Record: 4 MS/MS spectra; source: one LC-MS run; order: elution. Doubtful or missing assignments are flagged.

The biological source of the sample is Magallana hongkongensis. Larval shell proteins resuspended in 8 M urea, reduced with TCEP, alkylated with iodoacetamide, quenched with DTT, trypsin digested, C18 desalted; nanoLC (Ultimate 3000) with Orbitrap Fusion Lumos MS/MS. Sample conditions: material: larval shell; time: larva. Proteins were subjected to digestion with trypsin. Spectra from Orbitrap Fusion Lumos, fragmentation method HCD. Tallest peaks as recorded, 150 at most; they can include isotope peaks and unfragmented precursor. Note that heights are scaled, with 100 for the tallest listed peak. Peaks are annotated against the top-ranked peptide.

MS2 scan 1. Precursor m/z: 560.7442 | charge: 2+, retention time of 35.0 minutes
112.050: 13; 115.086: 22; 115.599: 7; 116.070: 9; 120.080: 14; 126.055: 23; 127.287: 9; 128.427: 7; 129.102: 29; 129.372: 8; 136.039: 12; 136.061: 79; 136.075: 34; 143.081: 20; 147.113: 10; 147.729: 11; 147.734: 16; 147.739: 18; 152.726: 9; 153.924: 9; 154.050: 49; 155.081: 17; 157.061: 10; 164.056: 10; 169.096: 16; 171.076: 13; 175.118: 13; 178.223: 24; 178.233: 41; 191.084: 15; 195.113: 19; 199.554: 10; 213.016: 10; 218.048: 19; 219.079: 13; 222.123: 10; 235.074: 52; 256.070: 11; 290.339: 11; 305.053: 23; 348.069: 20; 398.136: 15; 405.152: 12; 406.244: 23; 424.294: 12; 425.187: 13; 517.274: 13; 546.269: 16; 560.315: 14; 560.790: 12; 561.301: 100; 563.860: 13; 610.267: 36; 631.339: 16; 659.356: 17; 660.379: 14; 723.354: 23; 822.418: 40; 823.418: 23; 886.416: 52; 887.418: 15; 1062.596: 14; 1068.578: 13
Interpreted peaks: {"147.113": "y1", "425.187": "y3", "610.267": "y5", "723.354": "y6", "886.416": "y7", "235.074": "b2", "398.136": "b3", "129.102": "y1-H2O", "546.269": "y5-CH4SO", "659.356": "y6-CH4SO", "822.418": "y7-CH4SO", "171.076": "b2-CH4SO", "136.075": "imm. Y", "823.418": "y7-CH4SO 13C", "887.418": "y7 13C"}
Putative peptide: SM[Oxidation]YIANMM[Oxidation]K (60%); or SM[Oxidation]YIANM[Oxidation]MK (35%)
Localization is not certain.

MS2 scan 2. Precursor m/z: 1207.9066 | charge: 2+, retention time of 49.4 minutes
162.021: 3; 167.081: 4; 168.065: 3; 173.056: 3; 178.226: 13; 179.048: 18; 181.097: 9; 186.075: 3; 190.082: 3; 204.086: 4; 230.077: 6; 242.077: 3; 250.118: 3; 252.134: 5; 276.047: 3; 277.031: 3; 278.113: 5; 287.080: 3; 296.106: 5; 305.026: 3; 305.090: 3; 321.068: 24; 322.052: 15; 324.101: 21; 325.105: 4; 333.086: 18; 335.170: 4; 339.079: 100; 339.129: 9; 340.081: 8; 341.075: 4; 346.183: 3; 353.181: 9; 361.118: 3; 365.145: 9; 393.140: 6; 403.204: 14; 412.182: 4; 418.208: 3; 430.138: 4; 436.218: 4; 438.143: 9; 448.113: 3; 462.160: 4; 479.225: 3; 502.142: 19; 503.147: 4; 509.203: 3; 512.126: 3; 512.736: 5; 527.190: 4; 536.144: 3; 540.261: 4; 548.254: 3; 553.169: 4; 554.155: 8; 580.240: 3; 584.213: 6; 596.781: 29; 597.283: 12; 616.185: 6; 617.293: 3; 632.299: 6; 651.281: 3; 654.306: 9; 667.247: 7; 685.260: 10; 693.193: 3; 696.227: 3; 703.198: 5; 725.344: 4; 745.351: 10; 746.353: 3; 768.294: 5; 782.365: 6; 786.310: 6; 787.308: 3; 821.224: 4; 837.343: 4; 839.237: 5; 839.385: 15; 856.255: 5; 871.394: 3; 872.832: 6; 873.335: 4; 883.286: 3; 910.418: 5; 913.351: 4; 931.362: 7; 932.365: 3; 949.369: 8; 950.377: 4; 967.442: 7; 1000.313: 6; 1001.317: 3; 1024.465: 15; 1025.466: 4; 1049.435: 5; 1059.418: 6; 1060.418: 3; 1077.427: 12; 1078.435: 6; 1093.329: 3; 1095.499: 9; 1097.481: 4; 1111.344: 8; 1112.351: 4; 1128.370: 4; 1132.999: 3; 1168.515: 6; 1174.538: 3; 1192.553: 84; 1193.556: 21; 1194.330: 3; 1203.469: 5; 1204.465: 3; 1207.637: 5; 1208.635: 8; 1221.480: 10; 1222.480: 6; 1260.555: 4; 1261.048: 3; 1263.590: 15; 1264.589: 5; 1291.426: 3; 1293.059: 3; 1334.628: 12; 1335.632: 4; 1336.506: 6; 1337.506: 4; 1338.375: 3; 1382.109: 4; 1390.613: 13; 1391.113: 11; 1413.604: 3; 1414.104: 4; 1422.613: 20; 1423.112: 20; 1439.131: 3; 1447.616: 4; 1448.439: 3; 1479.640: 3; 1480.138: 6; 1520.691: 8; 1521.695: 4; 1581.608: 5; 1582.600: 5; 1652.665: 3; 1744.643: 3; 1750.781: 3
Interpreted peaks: {"179.048": "y1", "339.079": "y2", "502.142": "y3", "616.185": "y4", "1194.330": "y9", "1338.375": "y11", "173.056": "b2", "333.086": "b3", "430.138": "b4", "527.190": "b5", "584.213": "b6", "685.260": "b7", "786.310": "b8", "949.369": "b9", "1077.427": "b10", "1221.480": "b12", "321.068": "y2-H2O", "1448.439": "y12-H2O", "667.247": "b7-H2O", "768.294": "b8-H2O", "931.362": "b9-H2O", "1059.418": "b10-H2O", "1203.469": "b12-H2O", "305.090": "a3", "1049.435": "a10", "252.134": "int. PPG", "353.181": "int. PPGT", "361.118": "int. DMN", "438.143": "int. NYC[Carbamidomethyl]", "448.113": "int. C[Carbamidomethyl]GDD", "617.293": "int. PPGTTY", "340.081": "y2 13C", "503.147": "y3 13C", "787.308": "b8 13C", "932.365": "b9-H2O 13C", "950.377": "b9 13C", "1060.418": "b10-H2O 13C", "1078.435": "b10 13C", "1204.465": "b12-H2O 13C", "1222.480": "b12 13C"}
Putative peptide: GDC[Carbamidomethyl]PPGTTYQGSC[Carbamidomethyl]GDDMNYC[Carbamidomethyl]C[Carbamidomethyl] (99%)

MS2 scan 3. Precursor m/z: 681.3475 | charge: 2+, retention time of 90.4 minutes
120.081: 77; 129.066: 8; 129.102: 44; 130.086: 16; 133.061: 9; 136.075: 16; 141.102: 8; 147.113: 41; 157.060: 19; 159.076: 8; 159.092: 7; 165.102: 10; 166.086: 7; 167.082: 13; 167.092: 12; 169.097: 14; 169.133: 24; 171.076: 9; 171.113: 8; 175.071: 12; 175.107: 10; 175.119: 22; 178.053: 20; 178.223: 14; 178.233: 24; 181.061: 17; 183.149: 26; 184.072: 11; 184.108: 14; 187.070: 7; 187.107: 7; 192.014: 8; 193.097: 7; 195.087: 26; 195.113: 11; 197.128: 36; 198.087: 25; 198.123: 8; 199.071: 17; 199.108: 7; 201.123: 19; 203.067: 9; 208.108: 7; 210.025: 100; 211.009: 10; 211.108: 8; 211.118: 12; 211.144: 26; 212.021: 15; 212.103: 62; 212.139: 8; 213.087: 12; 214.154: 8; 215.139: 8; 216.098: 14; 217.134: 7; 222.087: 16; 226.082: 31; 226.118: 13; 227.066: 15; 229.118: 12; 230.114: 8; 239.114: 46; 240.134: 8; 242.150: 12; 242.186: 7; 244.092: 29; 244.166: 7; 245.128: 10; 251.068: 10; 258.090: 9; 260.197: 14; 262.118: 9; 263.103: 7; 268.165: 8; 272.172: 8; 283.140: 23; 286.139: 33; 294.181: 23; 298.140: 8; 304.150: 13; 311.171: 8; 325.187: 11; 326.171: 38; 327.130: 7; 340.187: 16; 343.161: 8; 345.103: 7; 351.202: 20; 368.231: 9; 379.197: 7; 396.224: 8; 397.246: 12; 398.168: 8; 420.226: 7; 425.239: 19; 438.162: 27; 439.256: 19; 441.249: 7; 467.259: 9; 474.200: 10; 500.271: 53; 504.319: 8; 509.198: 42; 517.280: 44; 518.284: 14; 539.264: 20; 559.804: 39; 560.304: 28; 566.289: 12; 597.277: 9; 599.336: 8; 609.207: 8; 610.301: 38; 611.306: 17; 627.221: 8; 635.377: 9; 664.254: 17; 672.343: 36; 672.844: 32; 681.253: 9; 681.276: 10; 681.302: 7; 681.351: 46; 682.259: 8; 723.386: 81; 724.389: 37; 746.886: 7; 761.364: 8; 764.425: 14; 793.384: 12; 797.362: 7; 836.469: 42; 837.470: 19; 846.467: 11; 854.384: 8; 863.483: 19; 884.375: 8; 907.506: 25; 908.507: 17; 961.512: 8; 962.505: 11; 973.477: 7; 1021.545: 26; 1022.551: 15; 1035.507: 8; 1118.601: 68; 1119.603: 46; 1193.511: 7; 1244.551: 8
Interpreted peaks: {"147.113": "y1", "294.181": "y2", "539.264": "y4", "610.301": "y5", "723.386": "y6", "836.469": "y7", "907.506": "y8", "1021.545": "y9", "1118.601": "y10", "559.804": "y10^2", "244.092": "b2", "129.102": "y1-H2O", "130.086": "y1-NH3", "226.082": "b2-H2O", "227.066": "b2-NH3", "438.162": "b4-NH3", "509.198": "b5-NH3", "216.098": "a2", "672.343": "precursor-H2O^2", "681.351": "precursor^2", "283.140": "int. PNA", "327.130": "int. DPN", "396.224": "int. PNAI", "398.168": "int. DPNA", "120.081": "imm. F", "560.304": "y10^2 13C", "611.306": "y5 13C", "672.844": "precursor-H2O^2 13C", "724.389": "y6 13C", "837.470": "y7 13C", "908.507": "y8 13C", "1022.551": "y9 13C", "1119.603": "y10 13C"}
Putative peptide: QDPNAILANMFK (99%)

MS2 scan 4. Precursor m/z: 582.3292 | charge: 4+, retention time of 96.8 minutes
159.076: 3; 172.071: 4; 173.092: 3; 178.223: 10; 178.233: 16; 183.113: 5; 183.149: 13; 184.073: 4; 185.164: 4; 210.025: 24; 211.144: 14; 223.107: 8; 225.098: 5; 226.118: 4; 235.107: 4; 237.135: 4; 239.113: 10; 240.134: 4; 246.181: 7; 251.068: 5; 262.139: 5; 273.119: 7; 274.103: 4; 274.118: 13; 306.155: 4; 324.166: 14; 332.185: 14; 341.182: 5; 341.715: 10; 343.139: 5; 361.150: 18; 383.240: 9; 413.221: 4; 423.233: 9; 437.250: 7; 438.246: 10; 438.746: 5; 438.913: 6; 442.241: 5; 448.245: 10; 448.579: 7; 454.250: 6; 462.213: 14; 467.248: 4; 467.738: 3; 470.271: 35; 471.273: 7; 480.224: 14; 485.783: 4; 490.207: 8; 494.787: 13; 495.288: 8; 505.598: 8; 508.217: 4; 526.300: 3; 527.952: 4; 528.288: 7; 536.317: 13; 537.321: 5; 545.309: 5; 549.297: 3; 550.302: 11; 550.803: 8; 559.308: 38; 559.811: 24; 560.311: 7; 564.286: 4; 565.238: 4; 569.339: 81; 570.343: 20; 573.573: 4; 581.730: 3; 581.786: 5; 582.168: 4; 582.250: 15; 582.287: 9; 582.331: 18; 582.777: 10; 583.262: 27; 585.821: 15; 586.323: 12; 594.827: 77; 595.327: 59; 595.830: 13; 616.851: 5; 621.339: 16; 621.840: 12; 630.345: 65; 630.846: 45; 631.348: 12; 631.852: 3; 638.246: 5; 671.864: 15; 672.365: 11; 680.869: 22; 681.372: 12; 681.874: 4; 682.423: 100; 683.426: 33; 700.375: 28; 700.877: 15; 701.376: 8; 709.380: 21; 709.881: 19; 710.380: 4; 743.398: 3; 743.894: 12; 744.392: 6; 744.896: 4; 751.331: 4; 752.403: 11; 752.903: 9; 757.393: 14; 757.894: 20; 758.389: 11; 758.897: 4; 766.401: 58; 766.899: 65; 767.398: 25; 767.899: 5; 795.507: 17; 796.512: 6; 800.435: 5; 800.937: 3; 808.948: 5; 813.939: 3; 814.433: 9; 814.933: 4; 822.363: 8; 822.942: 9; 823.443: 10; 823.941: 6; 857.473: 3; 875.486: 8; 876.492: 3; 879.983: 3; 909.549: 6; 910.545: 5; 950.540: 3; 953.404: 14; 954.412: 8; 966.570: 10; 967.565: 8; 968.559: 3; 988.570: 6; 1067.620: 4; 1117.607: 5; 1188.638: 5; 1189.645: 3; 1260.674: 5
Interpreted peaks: {"246.181": "y2", "383.240": "y3", "470.271": "y4", "569.339": "y5", "682.423": "y6", "341.715": "y6^2", "795.507": "y7", "909.549": "y8", "966.570": "y9", "1067.620": "y10", "239.113": "b2", "875.486": "b8", "438.246": "b8^2", "988.570": "b9", "494.787": "b9^2", "1117.607": "b10", "559.308": "b10^2", "1188.638": "b11", "594.827": "b11^2", "630.345": "b12^2", "680.869": "b13^2", "454.250": "b13^3", "709.380": "b14^2", "766.401": "b15^2", "822.942": "b16^2", "857.473": "b8-H2O", "485.783": "b9-H2O^2", "550.302": "b10-H2O^2", "585.821": "b11-H2O^2", "621.339": "b12-H2O^2", "671.864": "b13-H2O^2", "700.375": "b14-H2O^2", "757.393": "b15-H2O^2", "757.894": "b15-NH3^2", "813.939": "b16-H2O^2", "814.433": "b16-NH3^2", "582.331": "precursor^4", "159.076": "int. TG", "172.071": "int. GN", "173.092": "int. AT", "183.149": "int. PI-CO", "211.144": "int. PI", "225.098": "int. SH", "237.135": "int. HV", "273.119": "int. TGN", "306.155": "int. VSH-H2O", "324.166": "int. VSH", "423.233": "int. VSHV", "437.250": "int. LVSH", "438.746": "b8^2 13C", "471.273": "y4 13C", "495.288": "b9^2 13C", "550.803": "b10-H2O^2 13C", "559.811": "b10^2 13C", "560.311": "b10^2 13C2", "570.343": "y5 13C", "586.323": "b11-H2O^2 13C", "595.327": "b11^2 13C", "595.830": "b11^2 13C2", "621.840": "b12-H2O^2 13C", "630.846": "b12^2 13C", "631.348": "b12^2 13C2", "631.852": "b12^2 13C3", "672.365": "b13-H2O^2 13C", "681.372": "b13^2 13C", "681.874": "b13^2 13C2", "683.426": "y6 13C", "700.877": "b14-H2O^2 13C", "701.376": "b14-H2O^2 13C2", "709.881": "b14^2 13C", "710.380": "b14^2 13C2", "758.389": "b15-NH3^2 13C", "758.897": "b15-NH3^2 13C2", "766.899": "b15^2 13C", "767.398": "b15^2 13C2", "767.899": "b15^2 13C3", "796.512": "y7 13C", "814.933": "b16-NH3^2 13C", "823.443": "b16^2 13C", "823.941": "b16^2 13C2", "876.492": "b8 13C", "910.545": "y8 13C", "967.565": "y9 13C", "1189.645": "b11 13C"}
Putative peptide: HTGNRPIVIEAATGNILVSHVK (99%)